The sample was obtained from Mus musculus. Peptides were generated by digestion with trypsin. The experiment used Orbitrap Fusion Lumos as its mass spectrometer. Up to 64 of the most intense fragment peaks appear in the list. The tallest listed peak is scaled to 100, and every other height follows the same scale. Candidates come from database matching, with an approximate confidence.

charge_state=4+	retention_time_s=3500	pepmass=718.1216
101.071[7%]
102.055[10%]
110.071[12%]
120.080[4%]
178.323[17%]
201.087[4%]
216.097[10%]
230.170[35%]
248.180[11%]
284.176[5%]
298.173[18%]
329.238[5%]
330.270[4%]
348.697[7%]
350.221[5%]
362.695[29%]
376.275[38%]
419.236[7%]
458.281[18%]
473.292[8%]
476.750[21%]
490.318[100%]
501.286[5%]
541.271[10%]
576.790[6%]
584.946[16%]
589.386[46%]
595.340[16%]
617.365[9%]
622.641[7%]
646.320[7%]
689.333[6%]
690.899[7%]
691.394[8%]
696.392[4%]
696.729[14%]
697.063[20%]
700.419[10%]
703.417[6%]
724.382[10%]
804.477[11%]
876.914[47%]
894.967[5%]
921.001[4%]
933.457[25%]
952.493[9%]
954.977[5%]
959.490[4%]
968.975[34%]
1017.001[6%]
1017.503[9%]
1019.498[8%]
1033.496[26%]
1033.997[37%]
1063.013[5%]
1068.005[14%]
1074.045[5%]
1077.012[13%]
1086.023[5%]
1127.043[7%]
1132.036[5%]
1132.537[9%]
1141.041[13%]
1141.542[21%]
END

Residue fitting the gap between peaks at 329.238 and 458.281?
That is a gap of 129.043, so it matches glutamine (Q) with deamidation (residue mass 129.043).

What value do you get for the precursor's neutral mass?
2868.457 Da = 4 × (m/z − 1.00728).

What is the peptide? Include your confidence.
(tmt)-VQ(deam)HELDEAEERADIAESQVNK(tmt)
Estimated probability: 99%

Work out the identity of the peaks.
| m/z | ion |
|---|---|
| 101.071 | imm(Q) |
| 102.055 | imm(E) |
| 110.071 | imm(H) |
| 201.087 | internal EA |
| 216.097 | internal SQ |
| 230.170 | cleaved tag |
| 298.173 | b3 2+ |
| 329.238 | b1 |
| 362.695 | b4 2+ |
| 376.275 | y1 |
| 419.236 | b5 2+ |
| 458.281 | b2 |
| 473.292 | y2-NH3 |
| 476.750 | b6 2+ |
| 490.318 | y2 |
| 541.271 | b7 2+ |
| 576.790 | b8 2+ |
| 584.946 | b13 3+ |
| 589.386 | y3 |
| 595.340 | b3 |
| 622.641 | b14 3+ |
| 646.320 | b15 3+ |
| 689.333 | b16 3+ |
| 696.392 | a4 |
| 700.419 | y4-NH3 |
| 724.382 | b4 |
| 804.477 | y5 |
| 876.914 | b13 2+ |
| 894.967 | y14 2+ |
| 933.457 | b14 2+ |
| 952.493 | b6 |
| 959.490 | y15 2+ |
| 968.975 | b15 2+ |
| 1017.001 | y16 2+ |
| 1017.503 | y16 2+ M+1 |
| 1033.496 | b16 2+ |
| 1033.997 | b16 2+ M+1 |
| 1068.005 | b17-H2O 2+ |
| 1077.012 | b17 2+ |
| 1132.036 | b18-H2O 2+ |
| 1132.537 | b18-NH3 2+ |
| 1141.041 | b18 2+ |
| 1141.542 | b18 2+ M+1 |

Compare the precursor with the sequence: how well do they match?
Since the calculated m/z is 718.1199, the error works out to +2.3 ppm.

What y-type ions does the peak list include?
y1, y2, y3, y5, y14, y15 and y16.